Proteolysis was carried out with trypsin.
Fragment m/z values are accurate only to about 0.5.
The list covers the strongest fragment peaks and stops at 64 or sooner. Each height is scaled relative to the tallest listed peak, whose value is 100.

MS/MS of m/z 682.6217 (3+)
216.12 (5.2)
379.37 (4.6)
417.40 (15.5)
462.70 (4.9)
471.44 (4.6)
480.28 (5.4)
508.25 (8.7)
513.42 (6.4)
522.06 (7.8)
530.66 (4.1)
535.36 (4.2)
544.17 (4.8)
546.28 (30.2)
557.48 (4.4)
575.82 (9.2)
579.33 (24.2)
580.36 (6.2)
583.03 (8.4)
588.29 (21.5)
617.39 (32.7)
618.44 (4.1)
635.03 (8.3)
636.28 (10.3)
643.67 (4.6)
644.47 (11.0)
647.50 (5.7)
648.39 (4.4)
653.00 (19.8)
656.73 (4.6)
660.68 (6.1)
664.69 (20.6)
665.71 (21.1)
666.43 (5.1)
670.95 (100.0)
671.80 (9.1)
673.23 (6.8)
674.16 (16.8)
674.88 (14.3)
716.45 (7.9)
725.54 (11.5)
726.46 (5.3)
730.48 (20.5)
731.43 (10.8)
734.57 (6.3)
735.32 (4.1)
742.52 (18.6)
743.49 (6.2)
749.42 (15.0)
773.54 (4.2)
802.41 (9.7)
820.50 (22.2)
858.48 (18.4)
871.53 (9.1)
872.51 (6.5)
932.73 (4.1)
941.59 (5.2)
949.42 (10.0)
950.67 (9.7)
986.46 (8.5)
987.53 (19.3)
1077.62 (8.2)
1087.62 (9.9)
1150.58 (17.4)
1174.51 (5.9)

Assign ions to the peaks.
b3+	216.12
b10-H2O++	471.44
b10++	480.28
y9-H2O++	535.36
y5+	579.33
y5+ isotope	580.36
b13++	653.00
b14-H2O++ or y6-NH3+	725.54
b14++	734.57
y6+	742.52
y6+ isotope	743.49
b16++	820.50
y7+	871.53
y8+	986.46
y9+	1087.62
y10+	1174.51

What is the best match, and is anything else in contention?
GTGNHGYNASTDEYGDM[+15.9949]LK, probability 0.99

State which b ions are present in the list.
b3, b10, b13, b14 and b16.

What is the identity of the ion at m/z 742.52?
Peak m/z 742.52 -> y6+: the last 6 residues (YGDMLK), charge 1+.

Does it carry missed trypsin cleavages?
Zero missed sites.

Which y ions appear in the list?
y5, y6, y7, y8, y9 and y10.